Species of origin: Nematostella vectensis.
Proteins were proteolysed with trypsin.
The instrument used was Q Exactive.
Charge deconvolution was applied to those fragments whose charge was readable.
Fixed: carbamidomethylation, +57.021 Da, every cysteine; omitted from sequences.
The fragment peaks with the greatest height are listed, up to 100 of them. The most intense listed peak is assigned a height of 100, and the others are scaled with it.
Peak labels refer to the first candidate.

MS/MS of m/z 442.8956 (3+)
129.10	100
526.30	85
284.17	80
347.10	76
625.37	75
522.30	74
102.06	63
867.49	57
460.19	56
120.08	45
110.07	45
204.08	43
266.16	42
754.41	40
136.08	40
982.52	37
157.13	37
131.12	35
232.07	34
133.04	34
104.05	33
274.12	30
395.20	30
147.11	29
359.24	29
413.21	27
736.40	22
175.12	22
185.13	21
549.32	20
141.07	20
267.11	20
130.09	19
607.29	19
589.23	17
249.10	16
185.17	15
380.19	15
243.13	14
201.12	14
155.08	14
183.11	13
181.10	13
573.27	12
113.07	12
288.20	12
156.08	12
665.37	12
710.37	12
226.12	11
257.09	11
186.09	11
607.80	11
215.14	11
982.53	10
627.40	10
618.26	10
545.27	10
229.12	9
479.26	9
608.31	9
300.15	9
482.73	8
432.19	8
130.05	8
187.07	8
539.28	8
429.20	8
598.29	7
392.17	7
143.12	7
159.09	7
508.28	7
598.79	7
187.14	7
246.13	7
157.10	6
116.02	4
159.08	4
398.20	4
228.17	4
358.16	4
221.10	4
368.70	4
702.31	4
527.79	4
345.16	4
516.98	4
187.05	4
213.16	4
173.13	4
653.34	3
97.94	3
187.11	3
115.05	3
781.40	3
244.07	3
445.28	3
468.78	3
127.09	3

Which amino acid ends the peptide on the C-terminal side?
Lysine [K].

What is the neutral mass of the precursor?
(m/z − 1.00728) × 3 = 1325.665 Da.

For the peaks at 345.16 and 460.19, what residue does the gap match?
A gap of 115.03 fits aspartate (D), residue mass 115.03.

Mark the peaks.
y1-H2O = 129.10, y4 = 526.30, y2 = 284.17, int(CAD) = 347.10, y5 = 625.37, Imm-E = 102.06, y7 = 867.49, b4 = 460.19, Imm-H = 110.07, y2-H2O = 266.16, y6 = 754.41, y8 = 982.52, Imm-C(cam) = 133.04, b2 = 274.12, y3-H2O = 395.20, y1 = 147.11, y3 = 413.21, y6-H2O = 736.40, y1-NH3 = 130.09, y10++ = 607.29, int(LEH) = 380.19, b5 = 573.27, a5 = 545.27, int(VLEH) = 479.26, int(ADL) = 300.15, a4 = 432.19, int(ADLE) = 429.20, y10-H2O++ = 598.29, y4-H2O = 508.28, y10-NH3++ = 598.79, a2 = 246.13, int(DLE) = 358.16, y6-H2O++ = 368.70, b6 = 702.31, b3 = 345.16

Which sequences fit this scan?
ICADLEVLEHK
Certainty: confident, 99%

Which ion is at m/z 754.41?
m/z 754.41, ion y6, the last 6 residues (EVLEHK), charge 1+.

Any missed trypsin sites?
The peptide contains none.

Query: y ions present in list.
y1, y2, y3, y4, y5, y6, y7, y8 and y10.